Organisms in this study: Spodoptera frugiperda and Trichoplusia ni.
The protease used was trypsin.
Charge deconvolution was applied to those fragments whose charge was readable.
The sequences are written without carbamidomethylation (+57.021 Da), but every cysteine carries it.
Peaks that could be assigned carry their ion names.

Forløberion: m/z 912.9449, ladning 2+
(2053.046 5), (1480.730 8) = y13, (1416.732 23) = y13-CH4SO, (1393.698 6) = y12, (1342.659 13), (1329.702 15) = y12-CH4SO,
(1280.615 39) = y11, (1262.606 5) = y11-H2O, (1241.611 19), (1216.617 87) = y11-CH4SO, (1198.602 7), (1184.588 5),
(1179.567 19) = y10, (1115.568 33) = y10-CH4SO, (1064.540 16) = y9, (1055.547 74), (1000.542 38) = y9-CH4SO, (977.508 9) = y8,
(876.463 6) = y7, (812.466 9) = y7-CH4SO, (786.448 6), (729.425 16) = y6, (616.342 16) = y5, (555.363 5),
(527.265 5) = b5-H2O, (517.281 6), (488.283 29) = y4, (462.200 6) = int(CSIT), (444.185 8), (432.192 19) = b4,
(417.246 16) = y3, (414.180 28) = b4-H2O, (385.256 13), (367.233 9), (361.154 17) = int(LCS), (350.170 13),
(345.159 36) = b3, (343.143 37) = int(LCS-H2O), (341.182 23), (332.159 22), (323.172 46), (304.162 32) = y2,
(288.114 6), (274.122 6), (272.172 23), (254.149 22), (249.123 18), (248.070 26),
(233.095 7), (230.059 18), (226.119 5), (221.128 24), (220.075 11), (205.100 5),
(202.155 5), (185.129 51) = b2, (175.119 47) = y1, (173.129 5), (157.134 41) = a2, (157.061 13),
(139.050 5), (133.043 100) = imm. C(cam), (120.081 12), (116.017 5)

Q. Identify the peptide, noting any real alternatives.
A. ALCSITDSTM(+15.99)LQAIER
Probability: 99%